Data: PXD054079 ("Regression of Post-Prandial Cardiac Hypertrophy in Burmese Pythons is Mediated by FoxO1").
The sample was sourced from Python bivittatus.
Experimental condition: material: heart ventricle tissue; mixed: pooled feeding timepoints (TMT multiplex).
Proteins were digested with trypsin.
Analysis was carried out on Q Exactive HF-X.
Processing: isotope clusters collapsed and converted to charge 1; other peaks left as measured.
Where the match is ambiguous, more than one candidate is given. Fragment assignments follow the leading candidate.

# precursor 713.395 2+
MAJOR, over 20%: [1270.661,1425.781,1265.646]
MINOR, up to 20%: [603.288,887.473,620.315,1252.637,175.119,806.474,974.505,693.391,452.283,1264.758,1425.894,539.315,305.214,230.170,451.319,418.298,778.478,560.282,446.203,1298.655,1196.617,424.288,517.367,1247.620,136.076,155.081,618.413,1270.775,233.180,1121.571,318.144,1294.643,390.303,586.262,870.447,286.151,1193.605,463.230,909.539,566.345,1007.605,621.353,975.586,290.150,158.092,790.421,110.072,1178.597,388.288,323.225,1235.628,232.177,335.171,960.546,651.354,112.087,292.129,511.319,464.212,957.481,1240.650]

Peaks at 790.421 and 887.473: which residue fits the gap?
Observed difference: 97.052. Matching residue: proline (P). Residue mass: 97.053.

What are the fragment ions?
immonium R-NH3 = 112.087; immonium Y = 136.076; y1-NH3 = 158.092; y1 = 175.119; y2-NH3 = 286.151; intact tag = 305.214; internal PGY = 318.144; a1 = 424.288; internal PGYQ = 446.203; b1 = 452.283; a2 = 511.319; b2 = 539.315; y5-NH3 = 603.288; y5 = 620.315; b4 = 693.391; a5 = 778.478; y7 = 790.421; b5 = 806.474; y8-NH3 = 870.447; y8 = 887.473; y9-NH3 = 957.481; b7 = 960.546; y9 = 974.505; p = 1425.781

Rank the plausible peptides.
[TMTpro]-FSPGIPGYQR
Match confidence: 99%
Next best: none found

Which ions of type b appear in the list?
b1, b2, b4, b5 and b7.

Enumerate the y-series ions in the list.
y1, y5, y7, y8 and y9.